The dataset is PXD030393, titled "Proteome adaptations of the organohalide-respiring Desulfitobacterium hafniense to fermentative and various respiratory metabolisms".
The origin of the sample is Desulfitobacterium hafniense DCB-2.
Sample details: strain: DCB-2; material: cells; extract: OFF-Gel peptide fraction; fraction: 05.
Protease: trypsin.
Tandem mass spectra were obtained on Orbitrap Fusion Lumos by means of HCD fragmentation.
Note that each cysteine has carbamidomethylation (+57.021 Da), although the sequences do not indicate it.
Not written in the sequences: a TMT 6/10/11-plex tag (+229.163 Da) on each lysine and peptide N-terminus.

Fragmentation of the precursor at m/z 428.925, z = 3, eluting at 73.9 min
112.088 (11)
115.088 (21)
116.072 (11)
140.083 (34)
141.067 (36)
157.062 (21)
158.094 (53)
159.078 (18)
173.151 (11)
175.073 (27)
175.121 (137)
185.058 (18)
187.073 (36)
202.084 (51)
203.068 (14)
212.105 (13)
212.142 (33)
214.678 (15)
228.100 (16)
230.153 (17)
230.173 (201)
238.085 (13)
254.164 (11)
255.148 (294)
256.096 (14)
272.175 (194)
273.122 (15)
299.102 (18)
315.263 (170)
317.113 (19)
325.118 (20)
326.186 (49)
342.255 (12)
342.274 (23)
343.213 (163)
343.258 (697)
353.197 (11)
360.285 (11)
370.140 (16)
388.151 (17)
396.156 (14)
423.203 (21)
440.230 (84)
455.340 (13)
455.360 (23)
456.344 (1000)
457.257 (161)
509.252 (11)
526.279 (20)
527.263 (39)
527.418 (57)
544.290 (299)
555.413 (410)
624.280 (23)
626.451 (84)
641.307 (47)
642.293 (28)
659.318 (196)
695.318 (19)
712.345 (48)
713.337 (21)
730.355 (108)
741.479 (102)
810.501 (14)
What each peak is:
y(1) +R	175.12
y(2) +P	272.18
y(3) +A	343.21
y(4) +N	457.26
y(5) +S	544.29
y(6) +D	659.32
y(7) +A	730.36
b(1) +L	343.26
b(2) +I	456.34
b(3) +V	555.41
b(4) +A	626.45
b(5) +D	741.48
y(1)-NH3	158.09
y(2)-H2O	254.16
y(2)-NH3	255.15
y(3)-NH3	326.19
y(4)-NH3	440.23
y(5)-H2O	526.28
y(5)-NH3	527.26
y(6)-H2O	641.31
y(6)-NH3	642.29
y(7)-H2O	712.35
b(6)-H2O	810.50
a(1)	315.26
a(3)	527.42
internal AD-CO	159.08
internal DS-CO	175.07
internal DS-H2O	185.06
internal AD	187.07
internal SN	202.08
internal DS	203.07
internal SNA	273.12
internal DSN-H2O	299.10
internal DSN	317.11
internal ADSN	388.15
R-NH3 immonium	112.09
intact tag	230.17
Proposed sequence: LIVADSNAPR
ID confidence: firm
Other possibilities: -
Mods: only the fixed ones
Formula: C53[13C]4H98N15[15N]O17
Theoretical neutral mass: 1283.7400 Da
Share of listed intensity explained: 91%
From protein: Small ribosomal subunit protein bS16 (rpsP, B8FRL6)
Residues: 20-29
Precursor neutral mass: 1283.753 Da